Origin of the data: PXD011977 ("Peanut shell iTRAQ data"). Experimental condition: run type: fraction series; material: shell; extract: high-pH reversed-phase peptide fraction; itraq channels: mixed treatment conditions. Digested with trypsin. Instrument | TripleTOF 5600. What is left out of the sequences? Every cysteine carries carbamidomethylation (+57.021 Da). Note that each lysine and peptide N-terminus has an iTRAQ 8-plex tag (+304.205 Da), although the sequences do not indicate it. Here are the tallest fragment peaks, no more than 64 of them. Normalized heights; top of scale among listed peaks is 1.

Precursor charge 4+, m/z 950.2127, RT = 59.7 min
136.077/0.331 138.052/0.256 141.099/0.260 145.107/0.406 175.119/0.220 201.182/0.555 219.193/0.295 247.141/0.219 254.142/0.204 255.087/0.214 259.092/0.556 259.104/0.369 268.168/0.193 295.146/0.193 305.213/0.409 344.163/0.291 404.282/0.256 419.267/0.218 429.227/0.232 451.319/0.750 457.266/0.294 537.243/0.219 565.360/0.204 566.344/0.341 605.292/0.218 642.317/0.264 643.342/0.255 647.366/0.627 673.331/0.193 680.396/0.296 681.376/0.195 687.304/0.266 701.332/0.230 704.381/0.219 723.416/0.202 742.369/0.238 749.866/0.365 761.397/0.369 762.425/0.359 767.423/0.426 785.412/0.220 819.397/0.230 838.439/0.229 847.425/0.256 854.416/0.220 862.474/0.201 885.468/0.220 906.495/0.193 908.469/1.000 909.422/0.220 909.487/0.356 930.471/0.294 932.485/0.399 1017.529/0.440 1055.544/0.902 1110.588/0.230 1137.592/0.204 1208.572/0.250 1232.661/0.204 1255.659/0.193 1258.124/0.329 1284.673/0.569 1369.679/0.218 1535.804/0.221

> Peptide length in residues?
Number of residues: 28.

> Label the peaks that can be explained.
{"451.319": "y1", "566.344": "y2", "680.396": "y3", "767.423": "y4", "930.471": "y5", "1017.529": "y6", "1284.673": "y9", "419.267": "b1", "647.366": "b3", "761.397": "b4", "908.469": "b5", "1055.544": "b6", "1255.659": "b8", "1369.679": "b9", "268.168": "int(PGI)", "605.292": "int(PGISYS)", "136.077": "Y immonium", "305.213": "tag ion", "909.487": "b5 M+1"}

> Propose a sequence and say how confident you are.
NIDNFFAENEMLAFSMHVVPGISYSNDK
Posterior probability: 99%
Also possible: none found

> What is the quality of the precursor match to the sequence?
Compared with the calculated m/z (950.2245), the error amounts to -12.5 ppm.